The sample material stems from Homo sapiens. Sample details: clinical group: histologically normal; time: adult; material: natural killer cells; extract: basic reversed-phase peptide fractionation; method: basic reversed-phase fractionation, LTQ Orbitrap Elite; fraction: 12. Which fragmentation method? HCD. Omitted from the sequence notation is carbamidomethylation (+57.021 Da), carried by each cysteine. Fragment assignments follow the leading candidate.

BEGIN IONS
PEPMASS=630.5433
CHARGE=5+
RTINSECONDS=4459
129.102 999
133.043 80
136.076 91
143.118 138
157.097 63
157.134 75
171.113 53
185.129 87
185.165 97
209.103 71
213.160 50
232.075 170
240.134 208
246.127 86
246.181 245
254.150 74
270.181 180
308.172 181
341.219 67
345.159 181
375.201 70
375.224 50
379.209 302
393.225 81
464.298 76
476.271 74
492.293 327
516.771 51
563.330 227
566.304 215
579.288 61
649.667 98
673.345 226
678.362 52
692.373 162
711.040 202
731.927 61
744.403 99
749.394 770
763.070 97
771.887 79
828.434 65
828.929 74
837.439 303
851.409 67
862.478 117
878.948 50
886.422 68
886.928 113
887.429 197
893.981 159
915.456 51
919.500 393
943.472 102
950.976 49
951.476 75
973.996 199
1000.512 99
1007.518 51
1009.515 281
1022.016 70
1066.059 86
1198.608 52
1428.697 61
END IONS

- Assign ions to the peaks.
  246.181 (y2+ +KV), 375.224 (y3+ +E), 476.271 (y4+ +T), 566.304 (y10++), 744.403 (y13++ +KLD), 837.439 (y15++ +GE), 893.981 (y16++ +I), 973.996 (y17++ +C), 649.667 (y17+++), 1009.515 (y18++ +A), 673.345 (y18+++), 1066.059 (y19++ +I), 711.040 (y19+++), 763.070 (y21+++ +GV), 171.113 (b2+ +VA), 308.172 (b3+ +H), 379.209 (b4+ +A), 492.293 (b5+ +L), 563.330 (b6+ +A), 692.373 (b7+ +E), 749.394 (b8+ +G), 375.201 (b8++), 862.478 (b9+ +L), 919.500 (b10+ +G), 828.929 (y15-NH3++), 1000.512 (y18-H2O++), 143.118 (a2+), 464.298 (a5+), 129.102 (internal-GV-CO), 157.097 (internal-GV), 157.134 (internal-AL-CO), 185.129 (internal-AL), 185.165 (internal-VI-CO), 209.103 (internal-AH), 213.160 (internal-VI), 232.075 (internal-AC), 270.181 (internal-LGV), 341.219 (internal-GVIA), 345.159 (internal-IAC), 393.225 (internal-AHAL), 133.043 (imm. C(cam))

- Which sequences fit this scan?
  VAHALAEGLGVIACIGEKLDEREAGITEKV, probability 0.99

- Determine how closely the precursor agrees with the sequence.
  The expected m/z is 630.5392, making the error +6.4 ppm.

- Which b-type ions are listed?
  b2, b3, b4, b5, b6, b7, b8, b9 and b10.